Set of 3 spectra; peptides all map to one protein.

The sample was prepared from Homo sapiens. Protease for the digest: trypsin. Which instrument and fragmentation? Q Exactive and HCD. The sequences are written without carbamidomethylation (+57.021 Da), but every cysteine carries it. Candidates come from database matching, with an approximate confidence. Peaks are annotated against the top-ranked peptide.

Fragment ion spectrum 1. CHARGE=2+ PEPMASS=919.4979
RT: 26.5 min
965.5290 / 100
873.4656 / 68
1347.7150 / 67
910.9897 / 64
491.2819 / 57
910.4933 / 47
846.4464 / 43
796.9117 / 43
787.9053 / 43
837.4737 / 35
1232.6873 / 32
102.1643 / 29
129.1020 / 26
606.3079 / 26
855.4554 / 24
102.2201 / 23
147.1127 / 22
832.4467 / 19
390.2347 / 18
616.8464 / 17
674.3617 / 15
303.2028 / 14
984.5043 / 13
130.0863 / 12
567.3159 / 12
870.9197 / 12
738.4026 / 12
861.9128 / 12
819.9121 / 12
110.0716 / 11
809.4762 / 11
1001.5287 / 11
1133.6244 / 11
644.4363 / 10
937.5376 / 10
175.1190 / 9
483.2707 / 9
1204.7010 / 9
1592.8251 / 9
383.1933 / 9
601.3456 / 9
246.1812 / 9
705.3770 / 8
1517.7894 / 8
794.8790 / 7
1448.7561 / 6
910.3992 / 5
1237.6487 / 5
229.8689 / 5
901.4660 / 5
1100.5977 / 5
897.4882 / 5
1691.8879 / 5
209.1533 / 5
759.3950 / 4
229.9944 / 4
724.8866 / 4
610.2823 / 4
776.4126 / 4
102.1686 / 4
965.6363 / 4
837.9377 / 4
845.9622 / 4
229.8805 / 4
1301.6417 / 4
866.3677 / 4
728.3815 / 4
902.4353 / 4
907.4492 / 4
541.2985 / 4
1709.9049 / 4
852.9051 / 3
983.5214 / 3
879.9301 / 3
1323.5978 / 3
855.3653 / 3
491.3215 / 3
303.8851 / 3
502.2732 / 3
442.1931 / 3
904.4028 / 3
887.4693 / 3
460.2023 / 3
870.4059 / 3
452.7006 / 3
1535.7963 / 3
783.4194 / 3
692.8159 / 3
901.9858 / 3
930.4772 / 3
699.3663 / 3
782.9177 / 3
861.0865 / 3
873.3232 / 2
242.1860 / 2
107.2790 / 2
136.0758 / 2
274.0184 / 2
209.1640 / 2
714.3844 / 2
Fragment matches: 147.1127 = y1, 246.1812 = y2, 303.2028 = y3, 390.2347 = y4, 491.2819 = y5, 606.3079 = y6, 705.3770 = y7, 776.4126 = y8, 873.4656 = y9, 1001.5287 = y10, 1100.5977 = y11, 1237.6487 = y12, 845.9622 = y16^2, 502.2732 = b4, 601.3456 = b5, 738.4026 = b6, 837.4737 = b7, 965.5290 = b8, 483.2707 = b8^2, 1133.6244 = b10, 567.3159 = b10^2, 1232.6873 = b11, 616.8464 = b11^2, 1347.7150 = b12, 674.3617 = b12^2, 1448.7561 = b13, 724.8866 = b13^2, 1535.7963 = b14, 1592.8251 = b15, 796.9117 = b15^2, 1691.8879 = b16, 846.4464 = b16^2, 129.1020 = y1-H2O, 130.0863 = y1-NH3, 759.3950 = y8-NH3, 855.4554 = y9-H2O, 983.5214 = y10-H2O, 984.5043 = y10-NH3, 1517.7894 = b14-H2O, 787.9053 = b15-H2O^2, 837.9377 = b16-NH3^2, 809.4762 = a7, 937.5376 = a8, 1204.7010 = a11, 910.4933 = prec-H2O^2, 910.9897 = prec-NH3^2, 383.1933 = internal PAVD, 110.0716 = immonium H
Peptide call: FPTRVHVQPAVDTSGVK [99%]

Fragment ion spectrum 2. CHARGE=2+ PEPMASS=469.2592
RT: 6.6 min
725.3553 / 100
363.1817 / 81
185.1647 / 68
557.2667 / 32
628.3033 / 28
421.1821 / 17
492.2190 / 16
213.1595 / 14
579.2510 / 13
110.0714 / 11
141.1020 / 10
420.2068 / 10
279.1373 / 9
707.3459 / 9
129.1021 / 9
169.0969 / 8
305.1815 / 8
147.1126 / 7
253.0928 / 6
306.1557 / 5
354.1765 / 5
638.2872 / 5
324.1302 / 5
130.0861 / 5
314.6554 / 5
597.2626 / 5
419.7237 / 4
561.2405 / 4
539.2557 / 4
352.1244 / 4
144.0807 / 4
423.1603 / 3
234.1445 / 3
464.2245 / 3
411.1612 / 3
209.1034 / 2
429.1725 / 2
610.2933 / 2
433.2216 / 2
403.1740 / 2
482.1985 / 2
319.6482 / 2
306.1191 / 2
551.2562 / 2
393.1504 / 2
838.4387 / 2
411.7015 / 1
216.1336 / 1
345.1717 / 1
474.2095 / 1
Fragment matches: 147.1126 = y1, 234.1445 = y2, 305.1815 = y3, 420.2068 = y4, 557.2667 = y5, 279.1373 = y5^2, 628.3033 = y6, 314.6554 = y6^2, 725.3553 = y7, 363.1817 = y7^2, 838.4387 = y8, 419.7237 = y8^2, 213.1595 = b2, 129.1021 = y1-H2O, 130.0861 = y1-NH3, 216.1336 = y2-H2O, 539.2557 = y5-H2O, 610.2933 = y6-H2O, 707.3459 = y7-H2O, 354.1765 = y7-H2O^2, 185.1647 = a2, 141.1020 = internal PA-CO, 169.0969 = internal PA, 209.1034 = internal AH, 253.0928 = internal HD, 306.1557 = internal PAH, 324.1302 = internal AHD, 411.1612 = internal HDAS, 421.1821 = internal PAHD, 492.2190 = internal PAHDA, 579.2510 = internal PAHDAS, 110.0714 = immonium H
Peptide call: VLPAHDASK [99%]

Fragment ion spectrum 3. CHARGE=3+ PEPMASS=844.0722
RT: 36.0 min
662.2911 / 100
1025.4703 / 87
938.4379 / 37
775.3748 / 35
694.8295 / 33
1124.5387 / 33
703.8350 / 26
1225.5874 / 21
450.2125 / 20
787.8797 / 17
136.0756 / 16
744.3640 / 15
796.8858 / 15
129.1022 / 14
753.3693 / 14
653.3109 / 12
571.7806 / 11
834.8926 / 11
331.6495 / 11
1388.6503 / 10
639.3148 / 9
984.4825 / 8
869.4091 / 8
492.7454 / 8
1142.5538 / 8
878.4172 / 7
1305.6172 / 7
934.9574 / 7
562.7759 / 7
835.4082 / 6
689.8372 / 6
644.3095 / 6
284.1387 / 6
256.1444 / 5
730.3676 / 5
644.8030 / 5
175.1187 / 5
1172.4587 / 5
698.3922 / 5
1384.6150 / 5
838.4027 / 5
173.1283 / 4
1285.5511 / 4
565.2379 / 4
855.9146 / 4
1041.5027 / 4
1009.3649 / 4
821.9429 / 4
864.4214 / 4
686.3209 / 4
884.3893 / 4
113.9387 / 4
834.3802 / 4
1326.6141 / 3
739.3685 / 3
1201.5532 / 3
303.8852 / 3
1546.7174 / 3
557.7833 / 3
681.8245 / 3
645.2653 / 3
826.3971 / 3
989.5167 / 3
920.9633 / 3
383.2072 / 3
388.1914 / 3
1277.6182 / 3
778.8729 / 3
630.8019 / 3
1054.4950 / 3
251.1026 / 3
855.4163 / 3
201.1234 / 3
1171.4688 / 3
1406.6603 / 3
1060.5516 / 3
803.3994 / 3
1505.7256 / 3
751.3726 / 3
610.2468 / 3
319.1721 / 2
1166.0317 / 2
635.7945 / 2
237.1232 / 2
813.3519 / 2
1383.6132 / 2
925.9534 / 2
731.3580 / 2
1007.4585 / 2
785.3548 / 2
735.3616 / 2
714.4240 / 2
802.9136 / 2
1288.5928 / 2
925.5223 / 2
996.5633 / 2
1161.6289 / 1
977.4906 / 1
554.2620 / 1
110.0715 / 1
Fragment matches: 175.1187 = y1, 319.1721 = y3, 450.2125 = y4, 565.2379 = y5, 662.2911 = y6, 331.6495 = y6^2, 775.3748 = y7, 388.1914 = y7^2, 938.4379 = y8, 1025.4703 = y9, 1124.5387 = y10, 562.7759 = y10^2, 1225.5874 = y11, 1388.6503 = y12, 694.8295 = y12^2, 1546.7174 = y14, 1166.0317 = y21^2, 1201.5532 = y22^2, 698.3922 = b6, 984.4825 = b9, 492.7454 = b9^2, 1041.5027 = b10, 1142.5538 = b11, 571.7806 = b11^2, 1305.6172 = b12, 653.3109 = b12^2, 1406.6603 = b13, 703.8350 = b13^2, 1505.7256 = b14, 753.3693 = b14^2, 796.8858 = b15^2, 878.4172 = b16^2, 934.9574 = b17^2, 645.2653 = y6-NH3, 1007.4585 = y9-H2O, 554.2620 = y10-NH3^2, 686.3209 = y12-NH3^2, 1288.5928 = b12-NH3, 644.3095 = b12-H2O^2, 644.8030 = b12-NH3^2, 744.3640 = b14-H2O^2, 787.8797 = b15-H2O^2, 869.4091 = b16-H2O^2, 925.9534 = b17-H2O^2, 1277.6182 = a12, 173.1283 = internal TV-CO, 201.1234 = internal TV, 251.1026 = internal SY, 136.0756 = immonium Y
Peptide call: KANIRDNGDGTYTVSYLPDMSGR [99%]

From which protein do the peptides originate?
Filamin-C (FLNC, Q14315).